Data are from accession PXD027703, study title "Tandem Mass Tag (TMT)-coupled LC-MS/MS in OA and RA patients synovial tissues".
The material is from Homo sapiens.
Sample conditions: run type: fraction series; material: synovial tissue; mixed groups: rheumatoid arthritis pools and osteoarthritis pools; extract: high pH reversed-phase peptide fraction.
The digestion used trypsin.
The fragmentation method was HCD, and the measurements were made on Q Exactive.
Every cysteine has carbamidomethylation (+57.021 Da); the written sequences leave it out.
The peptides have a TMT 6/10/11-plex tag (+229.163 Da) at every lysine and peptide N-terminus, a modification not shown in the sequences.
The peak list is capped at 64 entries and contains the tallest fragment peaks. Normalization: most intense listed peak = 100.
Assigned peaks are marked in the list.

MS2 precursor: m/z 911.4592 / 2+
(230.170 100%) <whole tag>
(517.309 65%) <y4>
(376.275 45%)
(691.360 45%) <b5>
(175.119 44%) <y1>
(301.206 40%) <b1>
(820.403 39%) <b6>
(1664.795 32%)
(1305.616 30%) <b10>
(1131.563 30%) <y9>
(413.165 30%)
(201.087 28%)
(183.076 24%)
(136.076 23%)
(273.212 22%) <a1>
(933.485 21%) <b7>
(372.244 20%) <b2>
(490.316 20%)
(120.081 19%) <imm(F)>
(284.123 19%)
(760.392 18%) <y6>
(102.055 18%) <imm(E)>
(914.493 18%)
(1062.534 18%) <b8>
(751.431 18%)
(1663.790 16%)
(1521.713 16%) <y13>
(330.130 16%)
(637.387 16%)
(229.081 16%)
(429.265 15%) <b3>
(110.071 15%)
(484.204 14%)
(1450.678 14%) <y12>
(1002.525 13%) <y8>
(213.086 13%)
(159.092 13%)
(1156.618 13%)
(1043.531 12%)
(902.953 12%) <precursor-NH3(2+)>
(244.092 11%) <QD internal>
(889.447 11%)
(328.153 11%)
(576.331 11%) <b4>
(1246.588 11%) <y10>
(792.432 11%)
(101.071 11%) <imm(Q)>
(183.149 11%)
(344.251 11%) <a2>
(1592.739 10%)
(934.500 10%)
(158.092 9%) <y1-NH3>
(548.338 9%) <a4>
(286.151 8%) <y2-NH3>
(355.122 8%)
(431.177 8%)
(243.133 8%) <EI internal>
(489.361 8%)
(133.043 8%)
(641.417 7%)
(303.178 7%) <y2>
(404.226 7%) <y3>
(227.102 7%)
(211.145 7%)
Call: AAGFDEIEQDLTQR
Match probability: 90%
PTMs: only the fixed ones
Elemental formula: C75[13C]4H125N20[15N]O28
Theoretical neutral mass: 1820.9107 Da
Backbone bonds with an ion: 12 of 13
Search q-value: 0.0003
Protein's organism: Homo sapiens
Neutral mass: 1820.904 Da
Order taken from the database: Q9-D10